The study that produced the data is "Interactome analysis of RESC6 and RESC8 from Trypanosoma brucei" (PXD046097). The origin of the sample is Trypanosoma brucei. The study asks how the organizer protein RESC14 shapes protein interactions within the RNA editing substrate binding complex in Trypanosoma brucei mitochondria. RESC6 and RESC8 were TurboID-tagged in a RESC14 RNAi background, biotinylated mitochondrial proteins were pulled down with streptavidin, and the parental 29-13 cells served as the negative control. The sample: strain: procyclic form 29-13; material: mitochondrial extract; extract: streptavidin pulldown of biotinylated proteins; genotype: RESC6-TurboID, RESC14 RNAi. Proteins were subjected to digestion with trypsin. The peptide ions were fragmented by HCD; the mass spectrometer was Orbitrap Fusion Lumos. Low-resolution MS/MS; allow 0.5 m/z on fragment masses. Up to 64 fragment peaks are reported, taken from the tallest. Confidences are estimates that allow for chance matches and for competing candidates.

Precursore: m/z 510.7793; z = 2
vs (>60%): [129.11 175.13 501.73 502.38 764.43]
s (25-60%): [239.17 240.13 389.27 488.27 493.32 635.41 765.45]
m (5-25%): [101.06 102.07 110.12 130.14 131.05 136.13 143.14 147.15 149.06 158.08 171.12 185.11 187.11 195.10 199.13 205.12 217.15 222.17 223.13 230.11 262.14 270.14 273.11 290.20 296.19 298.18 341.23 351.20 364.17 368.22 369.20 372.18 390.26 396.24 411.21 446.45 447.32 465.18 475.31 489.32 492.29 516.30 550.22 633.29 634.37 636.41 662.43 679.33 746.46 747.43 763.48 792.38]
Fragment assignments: {"175.13": "y1+", "290.20": "y2+", "389.27": "y3+", "488.27": "y4+", "635.41": "y5+", "764.43": "y6+", "273.11": "y2-NH3+", "372.18": "y3-NH3+", "746.46": "y6-H2O+", "239.17": "b2-H2O+", "368.22": "b3-H2O+", "369.20": "b3-NH3+", "516.30": "b4-NH3+", "101.06": "a1+", "501.73": "precursor-H2O++", "390.26": "y3+ isotope", "489.32": "y4+ isotope", "636.41": "y5+ isotope", "765.45": "y6+ isotope"}
Best hit: QKEFVVDR
Match probability: 99%
Modified residues: none | Calculated mass: 1019.5400 Da | Error: +4.0 ppm | Bonds covered: 6 of 7 | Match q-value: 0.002 | Source protein: Hydroxymethylglutaryl-CoA synthase (Tb08.11J15.640, Q57YL2) | Protein's organism: Trypanosoma brucei | Observed mass: 1019.544 Da